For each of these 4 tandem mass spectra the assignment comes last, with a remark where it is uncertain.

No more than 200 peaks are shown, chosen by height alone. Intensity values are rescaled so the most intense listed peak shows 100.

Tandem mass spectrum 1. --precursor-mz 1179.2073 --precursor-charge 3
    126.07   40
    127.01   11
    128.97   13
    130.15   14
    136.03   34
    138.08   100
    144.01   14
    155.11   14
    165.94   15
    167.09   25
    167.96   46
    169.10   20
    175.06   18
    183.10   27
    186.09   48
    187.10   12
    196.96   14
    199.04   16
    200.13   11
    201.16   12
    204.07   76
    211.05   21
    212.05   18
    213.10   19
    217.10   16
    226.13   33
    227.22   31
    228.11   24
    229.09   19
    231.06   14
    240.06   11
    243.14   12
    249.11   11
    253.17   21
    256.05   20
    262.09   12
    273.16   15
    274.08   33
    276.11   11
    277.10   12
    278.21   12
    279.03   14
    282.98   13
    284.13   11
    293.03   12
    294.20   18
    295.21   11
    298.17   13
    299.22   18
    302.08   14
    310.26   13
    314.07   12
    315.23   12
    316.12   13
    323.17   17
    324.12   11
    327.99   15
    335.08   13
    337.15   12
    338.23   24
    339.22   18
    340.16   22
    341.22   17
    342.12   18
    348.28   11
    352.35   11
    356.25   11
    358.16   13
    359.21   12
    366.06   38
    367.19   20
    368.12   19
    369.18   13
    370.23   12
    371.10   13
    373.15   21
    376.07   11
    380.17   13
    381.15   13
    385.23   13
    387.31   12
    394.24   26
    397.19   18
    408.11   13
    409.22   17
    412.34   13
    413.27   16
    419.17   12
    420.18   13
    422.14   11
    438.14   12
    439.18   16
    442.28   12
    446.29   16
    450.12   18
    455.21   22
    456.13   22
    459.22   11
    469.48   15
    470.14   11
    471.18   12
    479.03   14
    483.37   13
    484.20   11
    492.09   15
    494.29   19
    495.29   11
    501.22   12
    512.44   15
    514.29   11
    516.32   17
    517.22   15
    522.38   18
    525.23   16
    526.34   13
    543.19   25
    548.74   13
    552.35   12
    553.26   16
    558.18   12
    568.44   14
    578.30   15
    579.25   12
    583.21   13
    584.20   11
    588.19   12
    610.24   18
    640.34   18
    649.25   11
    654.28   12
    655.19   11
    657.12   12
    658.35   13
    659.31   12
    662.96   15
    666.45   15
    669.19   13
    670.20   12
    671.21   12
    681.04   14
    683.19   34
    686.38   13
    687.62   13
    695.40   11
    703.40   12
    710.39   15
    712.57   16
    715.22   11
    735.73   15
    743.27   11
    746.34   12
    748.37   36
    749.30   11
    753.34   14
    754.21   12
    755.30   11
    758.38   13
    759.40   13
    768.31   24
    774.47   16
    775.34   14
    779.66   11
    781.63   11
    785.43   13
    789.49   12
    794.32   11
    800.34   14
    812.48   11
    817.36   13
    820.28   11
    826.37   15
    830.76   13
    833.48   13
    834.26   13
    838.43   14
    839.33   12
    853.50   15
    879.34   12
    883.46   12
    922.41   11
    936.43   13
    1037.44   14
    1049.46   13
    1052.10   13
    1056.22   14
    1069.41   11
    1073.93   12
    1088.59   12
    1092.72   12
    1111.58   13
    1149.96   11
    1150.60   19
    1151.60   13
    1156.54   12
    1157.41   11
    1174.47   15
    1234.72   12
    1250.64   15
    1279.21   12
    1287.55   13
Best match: unassigned

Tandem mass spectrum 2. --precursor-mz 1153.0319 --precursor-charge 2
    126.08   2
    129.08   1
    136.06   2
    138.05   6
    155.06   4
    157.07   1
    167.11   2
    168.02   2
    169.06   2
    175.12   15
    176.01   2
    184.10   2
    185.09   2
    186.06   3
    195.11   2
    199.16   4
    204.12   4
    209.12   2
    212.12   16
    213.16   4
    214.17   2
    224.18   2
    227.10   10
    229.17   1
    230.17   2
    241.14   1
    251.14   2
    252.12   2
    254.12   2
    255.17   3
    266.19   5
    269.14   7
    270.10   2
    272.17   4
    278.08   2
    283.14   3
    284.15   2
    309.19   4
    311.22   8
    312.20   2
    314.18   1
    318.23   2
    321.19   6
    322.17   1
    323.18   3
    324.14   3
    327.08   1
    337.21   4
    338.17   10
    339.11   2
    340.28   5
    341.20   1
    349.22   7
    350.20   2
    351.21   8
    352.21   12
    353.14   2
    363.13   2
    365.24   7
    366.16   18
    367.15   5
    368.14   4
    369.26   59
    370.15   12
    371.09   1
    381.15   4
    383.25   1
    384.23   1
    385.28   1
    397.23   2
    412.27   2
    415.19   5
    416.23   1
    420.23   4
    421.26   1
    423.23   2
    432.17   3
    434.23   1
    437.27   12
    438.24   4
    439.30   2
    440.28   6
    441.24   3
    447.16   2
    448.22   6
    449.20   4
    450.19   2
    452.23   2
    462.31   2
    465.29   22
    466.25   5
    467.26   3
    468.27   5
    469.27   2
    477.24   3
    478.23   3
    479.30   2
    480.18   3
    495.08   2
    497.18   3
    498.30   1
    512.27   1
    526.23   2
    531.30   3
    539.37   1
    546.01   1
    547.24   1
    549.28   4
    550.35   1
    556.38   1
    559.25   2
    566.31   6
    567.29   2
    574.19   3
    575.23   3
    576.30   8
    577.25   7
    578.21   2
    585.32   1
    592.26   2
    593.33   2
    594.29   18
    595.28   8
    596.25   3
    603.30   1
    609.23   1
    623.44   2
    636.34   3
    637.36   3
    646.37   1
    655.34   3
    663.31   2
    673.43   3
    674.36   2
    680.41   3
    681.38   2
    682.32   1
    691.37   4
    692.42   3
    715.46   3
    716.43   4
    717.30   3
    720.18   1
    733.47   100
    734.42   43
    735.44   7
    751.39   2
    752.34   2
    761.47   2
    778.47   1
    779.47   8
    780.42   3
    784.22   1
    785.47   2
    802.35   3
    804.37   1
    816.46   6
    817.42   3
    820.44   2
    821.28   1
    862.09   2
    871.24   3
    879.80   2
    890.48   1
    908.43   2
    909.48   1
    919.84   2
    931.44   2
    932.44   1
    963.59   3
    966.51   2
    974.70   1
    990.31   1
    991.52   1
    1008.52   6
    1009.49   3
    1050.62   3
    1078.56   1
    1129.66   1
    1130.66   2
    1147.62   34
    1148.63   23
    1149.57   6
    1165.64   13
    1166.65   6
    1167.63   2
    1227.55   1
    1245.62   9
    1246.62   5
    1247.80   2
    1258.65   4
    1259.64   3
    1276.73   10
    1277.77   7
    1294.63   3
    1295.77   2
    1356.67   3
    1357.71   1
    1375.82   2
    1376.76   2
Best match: (-17.03)-QEPEPGPNVEPSFT(+79.97)PPAVPPR
Conf.: fairly high
Next best: (-17.03)-QEPEPGPNVEPS(+79.97)FTPPAVPPR (very low)
Elemental formula: C101H150N25O35P
Precursor mass error: +1.2 ppm
Protein: Microtubule-associated protein 1A (Map1a, Q9QYR6)
Species: Mus musculus
What each peak is for the leading candidate: 175.12: y1, 272.17: y2, 369.26: y3, 468.27: y4, 636.34: y6, 733.47: y7, 1245.62: y11, 338.17: b3, 931.44: b9, 255.17: y2-NH3, 351.21: y3-H2O, 352.21: y3-NH3, 715.46: y7-H2O, 716.43: y7-NH3, 816.46: y8-H3PO4, 963.59: y9-H3PO4, 1050.62: y10-H3PO4, 1130.66: y10-H2O, 1147.62: y11-H3PO4, 1276.73: y12-H3PO4, 1356.67: y12-H2O, 1375.82: y13-H3PO4, 321.19: b3-NH3, 353.14: y3-NH3 isotope, 370.15: y3 isotope, 734.42: y7 isotope, 817.42: y8-H3PO4 isotope, 932.44: b9 isotope, 1246.62: y11 isotope, 1277.77: y12-H3PO4 isotope, 1357.71: y12-H2O isotope, 1376.76: y13-H3PO4 isotope

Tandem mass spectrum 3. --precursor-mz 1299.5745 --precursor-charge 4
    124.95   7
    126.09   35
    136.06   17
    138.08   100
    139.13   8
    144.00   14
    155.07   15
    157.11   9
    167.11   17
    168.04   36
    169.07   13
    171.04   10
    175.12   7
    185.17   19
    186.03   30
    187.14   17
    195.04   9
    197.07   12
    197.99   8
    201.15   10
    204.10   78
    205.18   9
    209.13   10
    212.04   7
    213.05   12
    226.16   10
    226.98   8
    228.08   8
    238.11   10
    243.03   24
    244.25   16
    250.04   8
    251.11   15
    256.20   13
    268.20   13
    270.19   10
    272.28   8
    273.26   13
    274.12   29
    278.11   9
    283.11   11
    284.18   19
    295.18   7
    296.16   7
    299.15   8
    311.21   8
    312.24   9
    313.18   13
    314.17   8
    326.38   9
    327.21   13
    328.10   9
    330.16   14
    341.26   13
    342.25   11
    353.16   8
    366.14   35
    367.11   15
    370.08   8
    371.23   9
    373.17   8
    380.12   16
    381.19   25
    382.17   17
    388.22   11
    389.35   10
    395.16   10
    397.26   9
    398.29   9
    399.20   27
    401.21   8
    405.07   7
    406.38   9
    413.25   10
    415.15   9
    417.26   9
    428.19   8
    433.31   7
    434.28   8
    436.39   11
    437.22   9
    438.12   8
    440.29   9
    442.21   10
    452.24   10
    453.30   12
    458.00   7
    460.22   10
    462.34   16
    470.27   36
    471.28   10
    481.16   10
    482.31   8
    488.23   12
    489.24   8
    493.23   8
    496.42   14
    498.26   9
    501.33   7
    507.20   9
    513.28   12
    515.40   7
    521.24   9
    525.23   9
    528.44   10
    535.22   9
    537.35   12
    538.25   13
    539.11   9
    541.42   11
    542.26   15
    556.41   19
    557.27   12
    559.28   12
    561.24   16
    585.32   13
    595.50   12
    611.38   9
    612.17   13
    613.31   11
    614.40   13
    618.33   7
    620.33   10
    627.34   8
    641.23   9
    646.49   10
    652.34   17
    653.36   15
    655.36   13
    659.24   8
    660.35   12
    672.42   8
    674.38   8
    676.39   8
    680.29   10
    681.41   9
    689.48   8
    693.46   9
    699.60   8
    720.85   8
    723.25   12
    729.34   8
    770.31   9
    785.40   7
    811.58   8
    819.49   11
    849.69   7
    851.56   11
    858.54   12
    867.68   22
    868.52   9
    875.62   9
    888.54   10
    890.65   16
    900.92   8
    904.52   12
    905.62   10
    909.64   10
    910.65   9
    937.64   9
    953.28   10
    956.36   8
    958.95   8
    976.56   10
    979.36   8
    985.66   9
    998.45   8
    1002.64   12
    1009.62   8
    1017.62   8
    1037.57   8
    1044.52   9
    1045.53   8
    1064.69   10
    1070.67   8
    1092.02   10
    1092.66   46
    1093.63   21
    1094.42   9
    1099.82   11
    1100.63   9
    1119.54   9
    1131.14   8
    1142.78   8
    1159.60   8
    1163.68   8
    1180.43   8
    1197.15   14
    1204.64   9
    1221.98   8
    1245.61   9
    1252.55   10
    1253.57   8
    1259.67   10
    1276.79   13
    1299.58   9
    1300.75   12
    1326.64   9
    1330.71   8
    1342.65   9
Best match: no reliable match

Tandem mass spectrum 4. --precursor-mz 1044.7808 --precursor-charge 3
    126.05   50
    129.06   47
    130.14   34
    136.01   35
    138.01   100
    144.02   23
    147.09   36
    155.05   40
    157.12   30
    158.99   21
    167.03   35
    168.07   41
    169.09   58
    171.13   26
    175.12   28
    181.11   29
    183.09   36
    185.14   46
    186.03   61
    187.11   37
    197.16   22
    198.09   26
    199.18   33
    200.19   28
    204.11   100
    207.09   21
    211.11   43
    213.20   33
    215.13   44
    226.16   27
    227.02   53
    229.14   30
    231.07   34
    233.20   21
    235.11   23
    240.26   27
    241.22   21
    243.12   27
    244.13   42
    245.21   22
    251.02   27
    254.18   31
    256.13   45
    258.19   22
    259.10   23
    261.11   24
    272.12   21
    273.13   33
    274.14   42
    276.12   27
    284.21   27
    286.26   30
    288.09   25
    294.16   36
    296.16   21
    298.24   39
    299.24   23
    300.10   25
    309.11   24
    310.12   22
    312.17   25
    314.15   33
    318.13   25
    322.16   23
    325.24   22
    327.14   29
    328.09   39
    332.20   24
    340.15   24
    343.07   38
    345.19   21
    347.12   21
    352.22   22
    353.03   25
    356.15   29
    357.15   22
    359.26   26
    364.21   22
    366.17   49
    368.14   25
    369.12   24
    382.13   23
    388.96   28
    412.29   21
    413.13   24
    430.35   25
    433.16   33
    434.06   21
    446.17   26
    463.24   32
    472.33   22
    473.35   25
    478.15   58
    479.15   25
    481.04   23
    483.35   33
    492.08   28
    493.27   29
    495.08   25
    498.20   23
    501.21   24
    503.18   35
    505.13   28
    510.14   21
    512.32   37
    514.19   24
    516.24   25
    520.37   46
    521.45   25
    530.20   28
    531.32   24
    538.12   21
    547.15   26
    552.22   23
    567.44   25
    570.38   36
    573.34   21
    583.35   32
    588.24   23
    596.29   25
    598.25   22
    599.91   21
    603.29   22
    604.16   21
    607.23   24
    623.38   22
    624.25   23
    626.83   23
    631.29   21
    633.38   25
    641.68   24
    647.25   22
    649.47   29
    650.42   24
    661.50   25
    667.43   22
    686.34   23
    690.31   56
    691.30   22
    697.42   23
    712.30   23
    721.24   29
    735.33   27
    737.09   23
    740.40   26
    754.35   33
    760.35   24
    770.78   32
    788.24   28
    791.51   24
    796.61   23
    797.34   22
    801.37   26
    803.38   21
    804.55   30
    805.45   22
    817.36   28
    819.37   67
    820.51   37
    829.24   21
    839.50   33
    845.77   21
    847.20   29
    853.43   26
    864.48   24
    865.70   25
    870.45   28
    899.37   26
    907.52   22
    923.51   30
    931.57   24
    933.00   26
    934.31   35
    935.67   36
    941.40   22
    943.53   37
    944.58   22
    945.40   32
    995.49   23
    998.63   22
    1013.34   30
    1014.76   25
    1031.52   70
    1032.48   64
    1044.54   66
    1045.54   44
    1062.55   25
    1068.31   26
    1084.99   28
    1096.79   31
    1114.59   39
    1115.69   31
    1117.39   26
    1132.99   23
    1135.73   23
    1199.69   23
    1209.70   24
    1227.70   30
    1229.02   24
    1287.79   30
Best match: no peptide assigned

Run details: Source species: Mus musculus. Which instrument? Orbitrap Fusion Lumos. Expect fragment mass errors of up to 0.5 m/z.